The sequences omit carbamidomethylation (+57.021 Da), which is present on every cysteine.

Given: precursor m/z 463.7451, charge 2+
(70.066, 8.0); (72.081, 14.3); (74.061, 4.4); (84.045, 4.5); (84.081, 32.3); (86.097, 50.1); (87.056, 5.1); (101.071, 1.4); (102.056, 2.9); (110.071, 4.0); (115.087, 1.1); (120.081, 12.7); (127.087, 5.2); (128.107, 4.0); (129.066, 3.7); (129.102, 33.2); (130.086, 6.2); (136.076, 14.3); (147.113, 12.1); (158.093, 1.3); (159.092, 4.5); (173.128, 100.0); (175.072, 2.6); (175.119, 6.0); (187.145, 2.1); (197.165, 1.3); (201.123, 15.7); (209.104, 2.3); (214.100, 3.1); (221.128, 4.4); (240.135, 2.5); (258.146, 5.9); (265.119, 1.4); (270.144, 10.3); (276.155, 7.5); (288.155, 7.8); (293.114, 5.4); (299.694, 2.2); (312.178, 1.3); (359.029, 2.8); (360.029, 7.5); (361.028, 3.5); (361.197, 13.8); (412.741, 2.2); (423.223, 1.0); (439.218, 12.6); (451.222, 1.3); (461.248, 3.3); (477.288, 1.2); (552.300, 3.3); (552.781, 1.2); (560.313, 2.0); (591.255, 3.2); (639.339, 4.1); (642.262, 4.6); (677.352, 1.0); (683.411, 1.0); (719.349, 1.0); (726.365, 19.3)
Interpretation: SLSSIYEK [firm, 99%]
Mass error: -0.0 ppm
Observed mass: 925.476 Da
Stretches of unproven order: S1-L2
Identified fragments:
mz,ion
173.128,a2
86.097,Imm-L/I
129.102,y1-H2O
84.081,Imm-K-NH3
726.365,y6
201.123,b2
136.076,Imm-Y
439.218,y3
147.113,y1
270.144,b3-H2O
288.155,b3
276.155,y2
130.086,y1-NH3
258.146,y2-H2O
293.114,int YE
84.045,Imm-E-H2O
639.339,y5
552.300,y4
102.056,Imm-E
175.072,int SS
265.119,int YE-CO

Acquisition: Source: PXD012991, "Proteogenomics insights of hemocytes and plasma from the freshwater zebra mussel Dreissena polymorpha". The sample analysed here came from Dreissena polymorpha. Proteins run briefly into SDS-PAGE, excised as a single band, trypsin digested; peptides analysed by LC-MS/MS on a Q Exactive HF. Enzyme: trypsin.